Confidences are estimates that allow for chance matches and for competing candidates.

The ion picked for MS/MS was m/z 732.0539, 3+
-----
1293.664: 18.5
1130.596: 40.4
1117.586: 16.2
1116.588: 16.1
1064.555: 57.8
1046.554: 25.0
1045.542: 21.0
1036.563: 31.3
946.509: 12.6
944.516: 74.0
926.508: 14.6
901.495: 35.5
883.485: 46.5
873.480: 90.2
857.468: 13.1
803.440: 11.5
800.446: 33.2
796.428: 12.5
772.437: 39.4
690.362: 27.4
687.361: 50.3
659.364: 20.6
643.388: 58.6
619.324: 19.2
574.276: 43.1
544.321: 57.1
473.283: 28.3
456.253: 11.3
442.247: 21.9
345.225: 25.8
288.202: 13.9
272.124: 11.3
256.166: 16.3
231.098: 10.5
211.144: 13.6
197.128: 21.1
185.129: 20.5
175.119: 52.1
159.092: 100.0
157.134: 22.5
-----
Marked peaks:
y1 +R	175.12
y2 +L	288.20
y3 +G	345.23
y4 +Q	473.28
y5 +A	544.32
y6 +V	643.39
y7 +E	772.44
y8 +T	873.48
y9 +A	944.52
y10 +W	1130.60
y11 +Y	1293.66
b6	574.28
b7 +I	687.36
b8 +L	800.45
b9 +T	901.50
b10 +Y	1064.56
y4-17	456.25
y9-18	926.51
b9-18	883.49
b9-18(2+)	442.25
b10-18	1046.55
a7	659.36
a10	1036.56
int. TE	231.10
W immonium	159.09
Rank 1: RAGASMILTYWATEVAQGLR
Assignment confidence: firm
Theoretical neutral mass: 2193.1365 Da | Precursor error: +1.6 ppm | Matched intensity: 80% | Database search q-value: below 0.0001 | Order not shown by the fragments: R1-M6

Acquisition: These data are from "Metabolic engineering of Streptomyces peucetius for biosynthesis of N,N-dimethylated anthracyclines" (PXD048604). Taxon: Streptomyces peucetius subsp. caesius. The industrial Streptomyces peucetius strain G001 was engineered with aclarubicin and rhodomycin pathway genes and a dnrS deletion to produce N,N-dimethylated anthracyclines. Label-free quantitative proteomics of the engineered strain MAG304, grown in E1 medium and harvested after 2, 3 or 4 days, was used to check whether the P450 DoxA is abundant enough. The peptides come from proteins digested with trypsin. Peptides were fragmented with HCD and the spectra were recorded on Q Exactive HF.